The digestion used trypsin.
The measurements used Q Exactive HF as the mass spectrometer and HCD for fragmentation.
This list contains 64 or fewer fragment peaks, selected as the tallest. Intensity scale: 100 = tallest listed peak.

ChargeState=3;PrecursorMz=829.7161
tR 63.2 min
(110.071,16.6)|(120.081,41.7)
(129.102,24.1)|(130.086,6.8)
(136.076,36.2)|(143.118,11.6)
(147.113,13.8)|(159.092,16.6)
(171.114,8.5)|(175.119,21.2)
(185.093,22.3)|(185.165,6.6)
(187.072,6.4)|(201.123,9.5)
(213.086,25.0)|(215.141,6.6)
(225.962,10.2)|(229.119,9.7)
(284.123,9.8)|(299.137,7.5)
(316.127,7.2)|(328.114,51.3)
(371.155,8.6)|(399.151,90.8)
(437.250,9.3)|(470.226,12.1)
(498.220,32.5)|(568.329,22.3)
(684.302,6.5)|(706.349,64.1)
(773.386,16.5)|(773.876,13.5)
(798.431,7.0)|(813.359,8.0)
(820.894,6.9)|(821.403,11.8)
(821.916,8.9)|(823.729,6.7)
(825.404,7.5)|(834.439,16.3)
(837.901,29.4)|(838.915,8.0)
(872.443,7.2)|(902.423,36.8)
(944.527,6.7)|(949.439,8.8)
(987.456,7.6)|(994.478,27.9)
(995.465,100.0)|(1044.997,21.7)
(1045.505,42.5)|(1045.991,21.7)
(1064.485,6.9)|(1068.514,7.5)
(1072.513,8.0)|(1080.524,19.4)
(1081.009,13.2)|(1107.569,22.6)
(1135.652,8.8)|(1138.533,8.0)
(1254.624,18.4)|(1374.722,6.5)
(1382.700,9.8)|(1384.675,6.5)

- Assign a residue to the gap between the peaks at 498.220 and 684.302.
  Subtraction gives 186.082, which matches the residue mass of tryptophan (W) (186.079).

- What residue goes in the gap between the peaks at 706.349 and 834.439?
  The match is lysine (K): gap 128.090, residue mass 128.095.

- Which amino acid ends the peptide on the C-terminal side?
  Arginine, symbol R.

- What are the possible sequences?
  DPDAVWEEYQFLC(+57.02)KPGDVYR (confident, 99%)

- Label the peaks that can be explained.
  y1 175.12
y3 437.25
y6 706.35
y7 834.44
y8 994.48
y9 1107.57
y10 1254.62
y11 1382.70
y12^2+ 773.39
y13^2+ 837.90
y14^2+ 902.42
y15^2+ 995.47
y16^2+ 1045.00
y17^2+ 1080.52
b2 213.09
b3 328.11
b4 399.15
b5 498.22
b6 684.30
a2 185.09
a4 371.16
a5 470.23
internal AV-CO 143.12
internal AV 171.11
internal DA 187.07
internal PDA 284.12
internal WE 316.13
immonium F 120.08
immonium Y 136.08
immonium W 159.09
y16^2+ isotope 1045.51

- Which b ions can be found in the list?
  b2, b3, b4, b5 and b6.

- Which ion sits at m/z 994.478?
  m/z 994.478 is y8: the last 8 residues (CKPGDVYR), charge 1+.